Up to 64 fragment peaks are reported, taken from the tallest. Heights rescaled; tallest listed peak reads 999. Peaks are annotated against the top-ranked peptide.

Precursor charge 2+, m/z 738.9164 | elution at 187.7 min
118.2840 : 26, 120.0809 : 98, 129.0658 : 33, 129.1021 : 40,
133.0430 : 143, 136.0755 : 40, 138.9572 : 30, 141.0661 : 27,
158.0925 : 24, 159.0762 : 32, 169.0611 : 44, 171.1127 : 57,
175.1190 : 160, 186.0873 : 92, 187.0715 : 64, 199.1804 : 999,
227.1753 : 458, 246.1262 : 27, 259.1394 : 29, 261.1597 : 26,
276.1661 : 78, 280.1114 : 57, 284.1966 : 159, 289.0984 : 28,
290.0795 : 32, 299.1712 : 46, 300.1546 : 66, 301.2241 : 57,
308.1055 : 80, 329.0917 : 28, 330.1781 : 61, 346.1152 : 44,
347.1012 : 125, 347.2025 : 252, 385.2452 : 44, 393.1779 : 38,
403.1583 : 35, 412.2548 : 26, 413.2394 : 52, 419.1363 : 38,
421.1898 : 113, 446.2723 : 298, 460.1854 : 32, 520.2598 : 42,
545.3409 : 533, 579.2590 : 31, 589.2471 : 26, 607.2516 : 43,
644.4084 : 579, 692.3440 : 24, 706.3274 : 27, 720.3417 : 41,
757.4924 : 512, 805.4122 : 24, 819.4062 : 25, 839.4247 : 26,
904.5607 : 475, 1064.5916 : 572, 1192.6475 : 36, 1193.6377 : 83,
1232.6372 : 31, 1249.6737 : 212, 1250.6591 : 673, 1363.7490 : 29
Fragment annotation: 120.0809 [imm F], 133.0430 [imm C(cam)], 158.0925 [y1-NH3], 159.0762 [int. GQ[+0.9840]-CO], 171.1127 [int. LG], 175.1190 [y1], 187.0715 [int. GQ[+0.9840]], 199.1804 [a2], 227.1753 [b2], 259.1394 [y2-NH3], 261.1597 [int. FL], 276.1661 [y2], 280.1114 [int. C[+57.0215]F-CO], 284.1966 [b3], 290.0795 [int. Q[+0.9840]C[+57.0215]], 300.1546 [int. LGQ[+0.9840]], 308.1055 [int. C[+57.0215]F], 330.1781 [y3-NH3], 347.1012 [int. GQ[+0.9840]C[+57.0215]], 347.2025 [y3], 385.2452 [a4], 413.2394 [b4], 421.1898 [int. C[+57.0215]FL], 446.2723 [y4], 460.1854 [int. LGQ[+0.9840]C[+57.0215]], 520.2598 [int. C[+57.0215]FLV], 545.3409 [y5], 644.4084 [y6], 692.3440 [a6], 720.3417 [b6], 757.4924 [y7], 904.5607 [y8], 1064.5916 [y9], 1193.6377 [y10], 1232.6372 [y11-H2O], 1250.6591 [y11], 1363.7490 [y12]
Top candidate: LLGQ[+0.9840]C[+57.0215]FLVVVATR (confident, 99%)
Modified residues: deamidation on Q4 and carbamidomethylation on C5; Molecular formula: C67H113N17O18S; Theoretical neutral mass: 1475.8170 Da; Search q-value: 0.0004; Order not fixed by the main ion series: none

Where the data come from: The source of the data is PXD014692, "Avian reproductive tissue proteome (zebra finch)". Species: Taeniopygia guttata. Sample conditions: run type: fraction series; extract: RIPA buffer protein extract, SDS-PAGE in-gel tryptic digest. For digestion, trypsin was used. MS instrument: Q Exactive | fragmentation: HCD.